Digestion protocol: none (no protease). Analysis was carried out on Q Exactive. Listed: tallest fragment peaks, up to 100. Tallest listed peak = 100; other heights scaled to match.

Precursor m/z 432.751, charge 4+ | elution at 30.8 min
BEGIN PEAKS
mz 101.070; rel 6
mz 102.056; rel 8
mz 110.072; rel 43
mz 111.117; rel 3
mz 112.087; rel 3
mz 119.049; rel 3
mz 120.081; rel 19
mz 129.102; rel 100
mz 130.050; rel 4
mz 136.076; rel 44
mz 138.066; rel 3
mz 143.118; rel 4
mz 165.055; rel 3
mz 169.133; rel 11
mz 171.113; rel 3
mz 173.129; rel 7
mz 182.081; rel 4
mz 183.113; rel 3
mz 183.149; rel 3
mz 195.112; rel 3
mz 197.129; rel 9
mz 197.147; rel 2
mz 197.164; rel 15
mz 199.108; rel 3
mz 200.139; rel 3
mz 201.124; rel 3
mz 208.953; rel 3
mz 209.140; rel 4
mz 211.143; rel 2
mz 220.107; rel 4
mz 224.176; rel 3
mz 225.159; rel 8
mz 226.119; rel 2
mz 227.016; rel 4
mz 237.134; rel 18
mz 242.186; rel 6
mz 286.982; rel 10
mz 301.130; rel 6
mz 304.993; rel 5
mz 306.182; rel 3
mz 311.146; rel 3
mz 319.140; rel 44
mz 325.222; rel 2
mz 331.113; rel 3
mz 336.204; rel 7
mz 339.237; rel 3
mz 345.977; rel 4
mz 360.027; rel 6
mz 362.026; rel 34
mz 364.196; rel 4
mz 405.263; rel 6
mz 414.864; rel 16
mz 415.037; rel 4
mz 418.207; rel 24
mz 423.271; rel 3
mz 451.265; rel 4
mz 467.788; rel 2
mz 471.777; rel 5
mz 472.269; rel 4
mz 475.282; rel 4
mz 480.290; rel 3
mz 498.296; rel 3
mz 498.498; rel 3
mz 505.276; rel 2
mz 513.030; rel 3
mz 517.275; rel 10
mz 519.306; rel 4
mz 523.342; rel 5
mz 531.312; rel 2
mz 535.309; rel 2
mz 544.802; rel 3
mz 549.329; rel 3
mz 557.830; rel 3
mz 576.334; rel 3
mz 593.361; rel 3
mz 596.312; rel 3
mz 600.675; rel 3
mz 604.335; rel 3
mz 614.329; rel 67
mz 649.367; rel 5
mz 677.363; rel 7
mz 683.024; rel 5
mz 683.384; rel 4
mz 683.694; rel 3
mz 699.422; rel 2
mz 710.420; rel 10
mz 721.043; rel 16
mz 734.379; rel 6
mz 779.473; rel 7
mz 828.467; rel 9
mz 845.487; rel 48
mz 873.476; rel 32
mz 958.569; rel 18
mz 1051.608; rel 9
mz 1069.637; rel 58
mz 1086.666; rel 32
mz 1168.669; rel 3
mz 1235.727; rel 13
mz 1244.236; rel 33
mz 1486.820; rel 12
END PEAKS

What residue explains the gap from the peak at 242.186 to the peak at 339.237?
The difference is 97.051, which corresponds to proline (P), residue mass 97.053.

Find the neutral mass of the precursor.
Mass (neutral) 1726.975 Da, computed as (m/z − 1.00728) × 4.

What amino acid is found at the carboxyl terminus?
Tyrosine, written Y.

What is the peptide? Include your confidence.
KLPVKKQEYPVVHY [99%]

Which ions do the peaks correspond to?
614.329 → y5
319.140 → y2
136.076 → immonium Y
110.072 → immonium H
418.207 → y3
1486.820 → y12
517.275 → y4
710.420 → int(PVKKQE)
102.056 → immonium E
225.159 → b2-NH3
336.204 → int(VVH)
101.070 → immonium Q
301.130 → y2-H2O
242.186 → b2
182.081 → y1
557.830 → b9 2+
549.329 → b9-NH3 2+
224.176 → b2-H2O
339.237 → b3
467.788 → b8-NH3 2+
211.143 → b4-NH3 2+
325.222 → int(PVK)

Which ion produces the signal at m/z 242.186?
The peak at m/z 242.186 is assigned to b2, which represents the first 2 residues (KL), charge 1+.

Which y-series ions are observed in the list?
y1, y2, y3, y4, y5 and y12.

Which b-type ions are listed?
b2, b3 and b9.